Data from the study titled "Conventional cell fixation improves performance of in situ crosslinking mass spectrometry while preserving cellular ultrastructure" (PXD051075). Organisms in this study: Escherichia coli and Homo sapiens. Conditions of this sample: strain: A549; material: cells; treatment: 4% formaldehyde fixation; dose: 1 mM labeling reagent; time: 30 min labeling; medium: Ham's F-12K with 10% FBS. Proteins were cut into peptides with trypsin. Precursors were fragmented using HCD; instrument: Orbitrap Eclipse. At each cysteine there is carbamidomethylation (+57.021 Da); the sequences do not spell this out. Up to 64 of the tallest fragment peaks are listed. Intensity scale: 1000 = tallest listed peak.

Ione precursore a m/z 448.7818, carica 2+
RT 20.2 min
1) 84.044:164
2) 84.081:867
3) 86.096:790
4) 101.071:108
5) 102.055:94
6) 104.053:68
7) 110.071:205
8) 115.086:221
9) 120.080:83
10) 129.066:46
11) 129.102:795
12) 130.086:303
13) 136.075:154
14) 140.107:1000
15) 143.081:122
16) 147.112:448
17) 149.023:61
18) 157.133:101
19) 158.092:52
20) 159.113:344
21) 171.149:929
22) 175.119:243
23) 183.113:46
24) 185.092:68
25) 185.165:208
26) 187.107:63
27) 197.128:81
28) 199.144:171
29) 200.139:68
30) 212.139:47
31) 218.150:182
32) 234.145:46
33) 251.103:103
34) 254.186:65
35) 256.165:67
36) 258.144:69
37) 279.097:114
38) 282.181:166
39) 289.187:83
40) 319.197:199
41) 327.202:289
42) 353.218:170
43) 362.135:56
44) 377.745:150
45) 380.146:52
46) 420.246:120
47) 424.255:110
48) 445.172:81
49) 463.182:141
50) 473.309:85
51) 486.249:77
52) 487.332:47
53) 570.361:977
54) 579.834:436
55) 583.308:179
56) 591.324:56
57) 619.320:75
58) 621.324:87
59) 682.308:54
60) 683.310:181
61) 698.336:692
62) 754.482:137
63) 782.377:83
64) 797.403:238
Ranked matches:
  AAK(prop)PK(prop)AAK (90%)
Modified residues: propionylation on K3 and propionylation on K5
Calculated monoisotopic mass: 895.5491 Da
Mass error: -0.1 ppm
Bond coverage: 6 of 7
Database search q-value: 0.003
Protein match: Histone H1.5 (H1-5, P16401)
Neutral mass: 895.549 Da
Order taken from the database: none
Marked peaks:
147.112: y1
218.150: y2
289.187: y3
473.309: y4
570.361: y5
754.482: y6
377.745: y6 2+
143.081: b2
327.202: b3
424.255: b4
129.102: y1-H2O
130.086: y1-NH3
200.139: y2-H2O
115.086: a2
353.218: internal AK(prop)P
84.081: imm. K-NH3